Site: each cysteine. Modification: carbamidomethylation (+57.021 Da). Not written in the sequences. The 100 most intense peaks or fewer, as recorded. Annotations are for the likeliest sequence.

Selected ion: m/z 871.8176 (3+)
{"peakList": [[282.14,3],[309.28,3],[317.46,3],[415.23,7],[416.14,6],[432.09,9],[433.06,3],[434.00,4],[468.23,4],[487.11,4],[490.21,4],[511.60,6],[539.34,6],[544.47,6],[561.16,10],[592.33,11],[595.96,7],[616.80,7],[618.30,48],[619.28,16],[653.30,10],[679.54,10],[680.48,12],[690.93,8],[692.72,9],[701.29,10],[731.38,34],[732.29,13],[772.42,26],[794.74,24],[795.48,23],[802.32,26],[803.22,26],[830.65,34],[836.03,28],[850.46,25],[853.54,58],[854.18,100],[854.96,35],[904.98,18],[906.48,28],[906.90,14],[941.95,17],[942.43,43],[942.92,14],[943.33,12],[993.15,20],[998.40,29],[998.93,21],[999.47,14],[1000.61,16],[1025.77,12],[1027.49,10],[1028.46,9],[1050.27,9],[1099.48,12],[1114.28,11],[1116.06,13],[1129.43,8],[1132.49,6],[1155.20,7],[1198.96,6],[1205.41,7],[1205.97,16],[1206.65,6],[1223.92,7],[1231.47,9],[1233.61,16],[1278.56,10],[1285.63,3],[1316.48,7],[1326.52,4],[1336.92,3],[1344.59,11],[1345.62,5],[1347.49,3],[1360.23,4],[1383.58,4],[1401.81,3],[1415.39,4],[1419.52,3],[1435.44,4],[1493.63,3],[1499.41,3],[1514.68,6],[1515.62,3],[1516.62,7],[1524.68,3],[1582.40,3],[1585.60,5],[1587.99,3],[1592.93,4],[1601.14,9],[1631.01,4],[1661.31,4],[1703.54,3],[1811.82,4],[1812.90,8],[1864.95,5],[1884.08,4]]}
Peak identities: 432.09 y4, 561.16 y5 +E, 618.30 y6 +G, 731.38 y7 +L, 802.32 y8 +A, 1099.48 y11 +ALI, 1132.49 b11, 1231.47 b12 +V, 1344.59 b13 +L, 1401.81 b14 +G, 701.29 b14++, 1514.68 b15 +I, 1811.82 b18 +ALI, 906.48 b18++, 942.43 b19++ +A, 998.40 b20++ +L, 1027.49 b21++ +G, 1205.97 b24++ +EDI, 415.23 y4-NH3, 1864.95 b19-H2O, 433.06 y4 13C, 619.28 y6 13C, 732.29 y7 13C, 1345.62 b13 13C, 1515.62 b15 13C
Peptide matches:
- EAGIVDELAYAVLGIALIALGEDIGK	90%
PTMs: none
Calculated monoisotopic mass: 2612.4313 Da
Error: -0.1 ppm
Share of listed intensity explained: 30%
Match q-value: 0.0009
From protein: 26S proteasome regulatory subunit RPN1 (RPN1, P38764)
Position in protein: 729-754
Taxon: Saccharomyces cerevisiae

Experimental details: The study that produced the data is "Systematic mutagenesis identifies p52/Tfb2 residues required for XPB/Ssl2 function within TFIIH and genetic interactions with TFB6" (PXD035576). Sample from Saccharomyces cerevisiae. Experimental condition: material: Rad3-protein A immunoprecipitate (TFIIH) from whole-cell extract; medium: CSM minus leucine; extract: IgG pull-down, TEV elution, trypsin digest. The protease here was trypsin. Data acquired on Orbitrap Eclipse. Fragment masses are of low resolution, good to about 0.5 m/z.